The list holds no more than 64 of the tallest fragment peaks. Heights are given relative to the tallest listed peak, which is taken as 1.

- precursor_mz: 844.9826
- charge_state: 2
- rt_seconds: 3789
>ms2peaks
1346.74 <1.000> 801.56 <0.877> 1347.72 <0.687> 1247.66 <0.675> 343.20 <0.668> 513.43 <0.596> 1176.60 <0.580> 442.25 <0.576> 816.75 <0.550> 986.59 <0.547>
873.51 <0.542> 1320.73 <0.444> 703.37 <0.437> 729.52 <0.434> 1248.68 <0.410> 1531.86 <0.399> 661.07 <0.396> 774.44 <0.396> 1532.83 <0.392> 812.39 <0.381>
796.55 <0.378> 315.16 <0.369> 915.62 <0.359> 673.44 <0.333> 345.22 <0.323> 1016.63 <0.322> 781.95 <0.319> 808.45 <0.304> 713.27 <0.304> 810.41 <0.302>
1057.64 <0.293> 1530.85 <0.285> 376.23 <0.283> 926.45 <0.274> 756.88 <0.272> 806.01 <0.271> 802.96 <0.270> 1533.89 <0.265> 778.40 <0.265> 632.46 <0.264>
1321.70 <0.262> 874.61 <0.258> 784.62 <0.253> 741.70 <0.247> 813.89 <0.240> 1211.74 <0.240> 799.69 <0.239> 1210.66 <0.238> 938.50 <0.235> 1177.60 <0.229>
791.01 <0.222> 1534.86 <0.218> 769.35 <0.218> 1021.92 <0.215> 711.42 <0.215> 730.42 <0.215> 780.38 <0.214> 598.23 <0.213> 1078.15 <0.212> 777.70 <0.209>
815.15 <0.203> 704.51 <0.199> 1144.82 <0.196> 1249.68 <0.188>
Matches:
#1 [TMT6plex]-IVAC[Carbamidomethyl]TVLASAEGLR, 99%
Elemental formula: C70[13C]4H130N19[15N]O22S
Mass error: +0.7 ppm
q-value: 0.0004
Source protein: GTP cyclohydrolase II (PECAL_6P18110, A0A8J2T0R7)
Location: 428-441
Precursor neutral mass: 1687.951 Da
Annotated peaks: 345.22 -> y3+ +GLR | 632.46 -> y6+ +SAE | 703.37 -> y7+ +A | 915.62 -> y9+ +VL | 1016.63 -> y10+ +T | 1176.60 -> y11+ +C[Carbamidomethyl] | 1247.66 -> y12+ +A | 1346.74 -> y13+ +V | 343.20 -> b1+ +[TMT6plex]-I | 442.25 -> b2+ +V | 513.43 -> b3+ +A | 673.44 -> b4+ +C[Carbamidomethyl] | 774.44 -> b5+ +T | 873.51 -> b6+ +V | 986.59 -> b7+ +L | 1057.64 -> b8+ +A | 315.16 -> a1+ | 704.51 -> y7+ 13C | 874.61 -> b6+ 13C | 1177.60 -> y11+ 13C | 1248.68 -> y12+ 13C | 1347.72 -> y13+ 13C

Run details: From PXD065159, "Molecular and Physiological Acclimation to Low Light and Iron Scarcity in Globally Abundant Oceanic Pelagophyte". Sample: Pelagomonas calceolata. Sample details: strain: CCMP1756; material: cells; medium: Aquil synthetic seawater; mixed conditions: iron replete, deplete and resupply at high and low light, day and night, plus pooled reference; fraction: 9. Proteolysis: trypsin. The measurements used LTQ Orbitrap Velos as the mass spectrometer and CID for fragmentation. Fragment tolerance: 0.5 m/z.